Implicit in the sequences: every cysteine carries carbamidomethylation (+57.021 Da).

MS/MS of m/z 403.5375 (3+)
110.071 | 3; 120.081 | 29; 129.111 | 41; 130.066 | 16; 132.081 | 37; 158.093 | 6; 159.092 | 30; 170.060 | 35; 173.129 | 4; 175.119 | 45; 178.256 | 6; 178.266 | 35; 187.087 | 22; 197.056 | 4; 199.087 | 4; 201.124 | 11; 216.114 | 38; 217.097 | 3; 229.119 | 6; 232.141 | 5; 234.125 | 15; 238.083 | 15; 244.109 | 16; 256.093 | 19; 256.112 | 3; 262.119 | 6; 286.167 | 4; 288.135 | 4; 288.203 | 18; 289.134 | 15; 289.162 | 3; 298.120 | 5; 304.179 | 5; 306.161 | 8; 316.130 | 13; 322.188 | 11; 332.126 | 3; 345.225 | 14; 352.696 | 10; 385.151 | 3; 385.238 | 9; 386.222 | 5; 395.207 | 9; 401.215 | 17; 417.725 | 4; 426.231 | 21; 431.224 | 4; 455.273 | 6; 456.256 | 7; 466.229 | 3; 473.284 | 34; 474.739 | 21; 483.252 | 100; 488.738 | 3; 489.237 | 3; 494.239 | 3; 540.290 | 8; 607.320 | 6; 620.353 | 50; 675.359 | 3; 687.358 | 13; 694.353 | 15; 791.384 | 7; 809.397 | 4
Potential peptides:
1. GWNFFRPER, 99%
Mods: none | Calculated mass: 1207.5887 Da | Explained intensity: 38% | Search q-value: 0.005 | From protein: Glucose-1-phosphate adenylyltransferase (glgC, Q2K486) | Residues: 80-88 | Protein's organism: Rhizobium etli | Precursor neutral mass: 1207.591 Da
Peaks accounted for:
120.081: immonium F
158.093: y1-NH3
159.092: immonium W
175.119: y1
216.114: a2
244.109: b2
352.696: y5++
401.215: y3
426.231: y6++
474.739: y7-NH3++
483.252: y7++
540.290: y4-NH3
687.358: y5-NH3

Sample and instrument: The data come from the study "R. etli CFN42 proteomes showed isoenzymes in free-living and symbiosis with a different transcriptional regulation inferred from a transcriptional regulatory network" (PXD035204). The sample material stems from Rhizobium etli CFN 42. Conditions of this sample: strain: CFN42; material: free-living cells; setting: free-living culture; time: 6 h growth; medium: minimal medium with ammonium chloride and succinate. The digest was prepared with trypsin. MS2 spectra: HCD, acquired on LTQ.